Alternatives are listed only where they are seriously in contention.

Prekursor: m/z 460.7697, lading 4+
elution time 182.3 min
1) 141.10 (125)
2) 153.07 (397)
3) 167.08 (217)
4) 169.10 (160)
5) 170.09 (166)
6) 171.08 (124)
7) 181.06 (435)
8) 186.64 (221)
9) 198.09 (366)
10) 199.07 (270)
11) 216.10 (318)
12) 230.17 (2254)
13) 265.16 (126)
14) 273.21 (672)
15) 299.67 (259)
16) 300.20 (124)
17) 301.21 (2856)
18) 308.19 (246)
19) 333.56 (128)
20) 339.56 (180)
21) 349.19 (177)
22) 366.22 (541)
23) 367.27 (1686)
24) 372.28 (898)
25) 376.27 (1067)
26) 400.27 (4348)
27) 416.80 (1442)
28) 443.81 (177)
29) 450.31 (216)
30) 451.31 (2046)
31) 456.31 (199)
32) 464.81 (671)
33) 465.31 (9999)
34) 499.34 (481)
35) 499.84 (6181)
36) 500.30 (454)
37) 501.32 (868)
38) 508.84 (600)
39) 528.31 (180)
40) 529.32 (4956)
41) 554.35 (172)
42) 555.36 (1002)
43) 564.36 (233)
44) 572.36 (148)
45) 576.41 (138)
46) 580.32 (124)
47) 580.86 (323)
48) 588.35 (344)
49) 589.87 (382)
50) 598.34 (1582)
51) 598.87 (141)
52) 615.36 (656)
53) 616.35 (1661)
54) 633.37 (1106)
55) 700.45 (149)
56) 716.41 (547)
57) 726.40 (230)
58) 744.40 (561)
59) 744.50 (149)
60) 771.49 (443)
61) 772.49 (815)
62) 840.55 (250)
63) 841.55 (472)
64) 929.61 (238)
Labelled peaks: 376.27 is y1 +K[TMT6plex], 367.27 is y2^2+ +K[TMT6plex], 416.80 is y3^2+ +V, 500.30 is y4^2+ +S[Phospho], 366.22 is y5^3+ +P, 301.21 is b1 +[TMT6plex]-A, 400.27 is b2 +V, 529.32 is b3 +E, 616.35 is b4 +S, 744.40 is b5 +Q, 451.31 is y4-98^2+, 499.84 is y5-98^2+, 598.34 is b4-18, 726.40 is b5-18, 273.21 is a1, 372.28 is a2, 501.32 is a3, 588.35 is a4, 716.41 is a5, 198.09 is internal-SQ-18, 216.10 is internal-SQ, 230.17 is intact tag
Best hit: [TMT6plex]-AVESQPS[Phospho]VK[TMT6plex]K[TMT6plex]
How sure: 0.99
PTMs: a TMT 6/10/11-plex tag on the N-terminus, phosphorylation on S7, a TMT 6/10/11-plex tag on K9 and a TMT 6/10/11-plex tag on K10
Share of listed intensity explained: 61%
Cleavages seen: 9 of 9
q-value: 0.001
Source protein: Uncharacterized protein (CHLRE_11g477100v5, A0A2K3D8F0)
Protein's organism: Chlamydomonas reinhardtii

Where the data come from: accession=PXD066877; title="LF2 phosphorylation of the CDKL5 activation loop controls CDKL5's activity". Sample organism: Chlamydomonas reinhardtii. Experimental condition: method: TMT 6-plex, Q Exactive Plus. Protein digestion was performed with trypsin. For these spectra the fragmentation method was HCD.